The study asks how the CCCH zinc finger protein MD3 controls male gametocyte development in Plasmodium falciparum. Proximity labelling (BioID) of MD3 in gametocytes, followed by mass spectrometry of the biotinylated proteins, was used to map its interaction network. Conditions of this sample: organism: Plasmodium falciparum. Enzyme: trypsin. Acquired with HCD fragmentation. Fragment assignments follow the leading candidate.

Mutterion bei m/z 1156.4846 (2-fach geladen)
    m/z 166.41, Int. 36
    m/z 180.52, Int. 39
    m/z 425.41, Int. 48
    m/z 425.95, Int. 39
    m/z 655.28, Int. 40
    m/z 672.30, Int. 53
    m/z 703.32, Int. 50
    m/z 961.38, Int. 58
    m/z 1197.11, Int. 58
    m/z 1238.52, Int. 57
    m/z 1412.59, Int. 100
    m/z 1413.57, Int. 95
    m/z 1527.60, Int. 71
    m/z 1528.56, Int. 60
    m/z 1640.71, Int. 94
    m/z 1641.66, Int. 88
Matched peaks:
* 703.32 = y6
* 961.38 = y8 +EE
* 1238.52 = y10 +YN
* 1412.59 = y12 +SS
* 1527.60 = y13 +D
* 1640.71 = y14 +L
* 672.30 = b6
* 655.28 = b6-17
Putative peptide: NDTNNILDSSYNEEGNENNR
Match probability: 0.90
Elemental formula: C90H138N30O42; Calculated mass: 2310.9585 Da; Explained intensity: 53%; Backbone bonds with an ion: 6 of 19